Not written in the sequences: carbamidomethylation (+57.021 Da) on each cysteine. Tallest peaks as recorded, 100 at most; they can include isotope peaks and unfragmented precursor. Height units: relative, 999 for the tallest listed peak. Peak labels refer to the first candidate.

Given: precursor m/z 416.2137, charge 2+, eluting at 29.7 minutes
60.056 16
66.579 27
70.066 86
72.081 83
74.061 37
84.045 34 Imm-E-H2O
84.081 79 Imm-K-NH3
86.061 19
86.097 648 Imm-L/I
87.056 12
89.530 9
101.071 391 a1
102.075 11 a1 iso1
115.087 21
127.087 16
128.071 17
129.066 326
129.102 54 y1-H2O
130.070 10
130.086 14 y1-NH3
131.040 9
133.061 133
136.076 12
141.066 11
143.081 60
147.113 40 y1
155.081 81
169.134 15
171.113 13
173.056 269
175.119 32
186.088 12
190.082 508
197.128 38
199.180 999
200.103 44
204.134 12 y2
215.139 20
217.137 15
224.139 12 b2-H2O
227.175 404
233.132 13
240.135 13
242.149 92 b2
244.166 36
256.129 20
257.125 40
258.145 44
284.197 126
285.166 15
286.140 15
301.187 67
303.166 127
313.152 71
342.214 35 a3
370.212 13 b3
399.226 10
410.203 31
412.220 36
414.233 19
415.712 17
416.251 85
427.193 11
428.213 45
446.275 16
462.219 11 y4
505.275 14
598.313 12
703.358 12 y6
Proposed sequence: QLQEEGK
ID confidence: 0.95
Molecular formula: C34H58N10O14
Calculated mass: 830.4134 Da
Error: -0.7 ppm
Explained intensity: 26%
Bond coverage: 5 of 6
Order taken from the database: none

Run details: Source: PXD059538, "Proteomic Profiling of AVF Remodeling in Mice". The sample was obtained from Mus musculus. Conditions of this sample: material: inferior vena cava tissue; time: postoperative day 7. The sample was digested using trypsin. The instrument used was Q Exactive HF.